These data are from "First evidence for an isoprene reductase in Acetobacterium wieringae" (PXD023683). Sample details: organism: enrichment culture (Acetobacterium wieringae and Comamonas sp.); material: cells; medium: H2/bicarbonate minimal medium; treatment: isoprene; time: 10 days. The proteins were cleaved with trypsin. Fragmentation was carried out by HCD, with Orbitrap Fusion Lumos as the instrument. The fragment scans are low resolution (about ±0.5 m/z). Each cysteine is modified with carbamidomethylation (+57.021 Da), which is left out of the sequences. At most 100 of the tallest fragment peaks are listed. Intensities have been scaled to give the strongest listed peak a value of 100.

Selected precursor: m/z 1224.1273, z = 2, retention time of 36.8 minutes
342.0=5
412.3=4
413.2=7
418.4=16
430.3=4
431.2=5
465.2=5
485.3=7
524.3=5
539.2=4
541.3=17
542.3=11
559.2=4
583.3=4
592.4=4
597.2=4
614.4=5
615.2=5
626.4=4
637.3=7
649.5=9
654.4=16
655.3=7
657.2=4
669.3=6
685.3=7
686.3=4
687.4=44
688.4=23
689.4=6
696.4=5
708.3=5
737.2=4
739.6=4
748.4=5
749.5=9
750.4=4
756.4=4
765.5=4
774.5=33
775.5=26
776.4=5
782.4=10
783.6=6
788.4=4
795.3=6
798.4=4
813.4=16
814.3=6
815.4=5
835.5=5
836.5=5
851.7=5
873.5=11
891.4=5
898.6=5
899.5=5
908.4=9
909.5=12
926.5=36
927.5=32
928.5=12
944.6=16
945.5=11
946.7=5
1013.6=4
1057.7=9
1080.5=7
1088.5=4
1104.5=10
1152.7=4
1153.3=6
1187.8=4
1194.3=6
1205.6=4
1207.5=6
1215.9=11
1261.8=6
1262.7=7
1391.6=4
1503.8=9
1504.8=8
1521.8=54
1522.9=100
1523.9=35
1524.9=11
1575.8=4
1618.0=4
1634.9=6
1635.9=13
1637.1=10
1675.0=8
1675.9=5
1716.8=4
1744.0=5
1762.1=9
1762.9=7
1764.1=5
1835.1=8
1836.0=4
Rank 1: GSKPDEAQIPYGFIAVSPGDGLTK (very high, 99%)
Calculated monoisotopic mass: 2446.2380 Da
Intensity explained: 38%
Bonds covered: 12 of 23
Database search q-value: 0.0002
Observed mass: 2446.240 Da
Residues whose order the peaks leave open: G1-D5, P10-Y11, G12-F13, P18-D20, G21-K24
Peak identities:
- 418.4: y4
- 687.4: y7
- 774.5: y8
- 873.5: y9
- 944.6: y10
- 1057.7: y11
- 1261.8: y13
- 1521.8: y15
- 1634.9: y16
- 485.3: b5
- 614.4: b6
- 685.3: b7
- 813.4: b8
- 926.5: b9
- 669.3: y7-H2O
- 756.4: y8-H2O
- 1187.8: y12-NH3
- 597.2: b6-NH3
- 795.3: b8-H2O
- 908.4: b9-H2O
- 909.5: b9-NH3
- 898.6: a9
- 1503.8: b14 or y15-H2O
- 1215.9: parent-NH3++
- 688.4: y7 13C
- 814.3: b8 13C
- 945.5: y10 13C